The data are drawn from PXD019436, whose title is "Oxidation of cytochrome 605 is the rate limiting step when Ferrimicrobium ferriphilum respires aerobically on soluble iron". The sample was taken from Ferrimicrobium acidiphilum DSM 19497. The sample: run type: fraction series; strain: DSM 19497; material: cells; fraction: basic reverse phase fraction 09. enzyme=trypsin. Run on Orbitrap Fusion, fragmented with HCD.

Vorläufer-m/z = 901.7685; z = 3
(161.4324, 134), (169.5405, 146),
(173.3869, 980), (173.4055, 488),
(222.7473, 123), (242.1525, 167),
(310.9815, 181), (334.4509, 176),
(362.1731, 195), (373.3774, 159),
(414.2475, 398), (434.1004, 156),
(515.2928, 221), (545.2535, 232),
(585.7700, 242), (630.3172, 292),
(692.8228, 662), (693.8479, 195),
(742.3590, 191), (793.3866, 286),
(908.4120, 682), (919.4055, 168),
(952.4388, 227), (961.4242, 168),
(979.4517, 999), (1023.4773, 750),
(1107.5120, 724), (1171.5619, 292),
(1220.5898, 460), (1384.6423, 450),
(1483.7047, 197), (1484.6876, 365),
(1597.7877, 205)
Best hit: EAVTN[+0.9840]HDLAAFVDVLQADYDTPAAR [fairly high]
PTMs: deamidation on N5
Calculated monoisotopic mass: 2702.2824 Da
Mass error: +0.5 ppm
Share of listed intensity explained: 65%
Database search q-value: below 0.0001
Peaks accounted for:
- y4, 414.2475
- y5 +T, 515.2928
- y6 +D, 630.3172
- y7 +Y, 793.3866
- y8 +D, 908.4120
- y9 +A, 979.4517
- y10 +Q, 1107.5120
- y11 +L, 1220.5898
- b9, 952.4388
- b10 +A, 1023.4773
- b11²⁺ +F, 585.7700
- b13 +VD, 1384.6423
- b13²⁺, 692.8228
- b14 +V, 1483.7047
- b14²⁺, 742.3590
- y10-H2O²⁺, 545.2535
- LQ internal, 242.1525
- FVD internal, 362.1731